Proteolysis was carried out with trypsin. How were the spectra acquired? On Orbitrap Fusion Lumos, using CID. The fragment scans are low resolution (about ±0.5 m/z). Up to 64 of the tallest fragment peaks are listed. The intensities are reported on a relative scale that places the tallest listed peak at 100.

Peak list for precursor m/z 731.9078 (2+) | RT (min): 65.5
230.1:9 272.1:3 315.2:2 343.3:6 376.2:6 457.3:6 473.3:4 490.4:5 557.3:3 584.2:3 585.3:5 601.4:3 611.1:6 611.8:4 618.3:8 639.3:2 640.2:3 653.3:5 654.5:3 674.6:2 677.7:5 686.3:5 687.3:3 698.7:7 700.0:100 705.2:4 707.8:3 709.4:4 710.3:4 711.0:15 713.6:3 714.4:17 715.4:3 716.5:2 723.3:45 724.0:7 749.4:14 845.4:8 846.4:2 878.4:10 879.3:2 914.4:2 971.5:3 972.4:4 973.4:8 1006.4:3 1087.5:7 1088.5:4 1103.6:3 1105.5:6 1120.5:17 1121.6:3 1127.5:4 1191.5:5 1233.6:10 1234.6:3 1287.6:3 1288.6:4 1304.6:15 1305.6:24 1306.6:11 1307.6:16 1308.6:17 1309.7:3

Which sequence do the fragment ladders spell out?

From precursor m/z 731.9078 and charge 2+, the neutral mass comes to 1461.801 Da.

y ladder as read from the C-terminus, with water plus a proton (19.018) as the base:
y1 376.2: +357.2 = K(+229.16)
y2 490.4: +114.2 = N
y3 618.3: +127.9 = Q
y4 749.4: +131.1 = M
y5 878.4: +129.0 = E
y6 1006.4: +128.0 = Q
y7 1120.5: +114.1 = N
How far from the last y ion to MH+? 342.3 = L/I with the terminal +229.16

b ladder (N-terminus first), start = proton (1.007):
b1 343.3: +342.3 = L/I with the terminal +229.16
b2 457.3: +114.0 = N
b3 585.3: +128.0 = Q
b4 714.4: +129.1 = E
b5 845.4: +131.0 = M
b6 973.4: +128.0 = Q
b7 1087.5: +114.1 = N
Delta (MH+ - H2O - last b): 357.3 = K(+229.16)

Matched to [+229.1629]-LNQEMQNK[+229.1629], 1461.802 Da calc. The ladders do not distinguish L from I.

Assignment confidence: secure, 99%
Ions assigned: 376.2: y1; 490.4: y2; 618.3: y3; 749.4: y4; 878.4: y5; 1006.4: y6; 1120.5: y7; 343.3: b1; 457.3: b2; 585.3: b3; 714.4: b4; 845.4: b5; 973.4: b6; 1087.5: b7; 473.3: y2-NH3; 601.4: y3-NH3; 1103.6: y7-NH3; 315.2: a1; 557.3: a3; 723.3: prec-H2O(2+); 715.4: b4 13C; 846.4: b5 13C; 879.3: y5 13C; 1088.5: b7 13C; 1121.6: y7 13C